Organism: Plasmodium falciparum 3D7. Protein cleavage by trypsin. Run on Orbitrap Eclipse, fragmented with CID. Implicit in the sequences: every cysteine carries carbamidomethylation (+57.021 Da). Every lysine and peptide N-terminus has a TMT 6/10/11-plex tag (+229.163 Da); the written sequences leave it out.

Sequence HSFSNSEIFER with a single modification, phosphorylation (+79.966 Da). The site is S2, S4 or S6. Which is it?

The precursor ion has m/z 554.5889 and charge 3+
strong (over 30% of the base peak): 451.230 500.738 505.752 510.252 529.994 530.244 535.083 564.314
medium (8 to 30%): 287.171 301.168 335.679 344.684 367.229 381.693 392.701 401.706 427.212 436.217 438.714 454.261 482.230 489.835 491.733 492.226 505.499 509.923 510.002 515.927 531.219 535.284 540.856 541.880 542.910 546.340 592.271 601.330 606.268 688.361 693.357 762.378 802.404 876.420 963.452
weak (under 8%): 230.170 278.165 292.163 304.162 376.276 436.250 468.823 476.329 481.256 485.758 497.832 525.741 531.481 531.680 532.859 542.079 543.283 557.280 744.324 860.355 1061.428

S6 fits b4²⁺ at 344.684, b5²⁺ at 401.706 and b4 at 688.361; the alternative, S4, fails to. When tested against b5²⁺ at 401.706, b3 at 601.330 and b4 at 688.361, the placement at S6 holds and the placement at S2 does not. HSFSNS[Phospho]EIFER, with S6 as the site.

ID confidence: 0.99
Ions assigned: y2 (304.16) | y3 (451.23) | y4 (564.31) | y5 (693.36) | y6 (860.36) | y8 (1061.43) | y8²⁺ (531.22) | b1 (367.23) | b2 (454.26) | b3 (601.33) | b3²⁺ (301.17) | b4 (688.36) | b4²⁺ (344.68) | b5 (802.40) | b5²⁺ (401.71) | b8²⁺ (606.27) | b10²⁺ (744.32) | y6-H3PO4 (762.38) | y6-H3PO4²⁺ (381.69) | y7-H3PO4 (876.42) | y7-H3PO4²⁺ (438.71) | y8-H3PO4 (963.45) | y8-H3PO4²⁺ (482.23) | b2-H2O (436.25) | b3-H2O²⁺ (292.16) | b4-H2O²⁺ (335.68) | b5-H2O²⁺ (392.70) | b6-H3PO4²⁺ (436.22) | b7-H3PO4²⁺ (500.74) | b8-H3PO4²⁺ (557.28) | tag ion (230.17)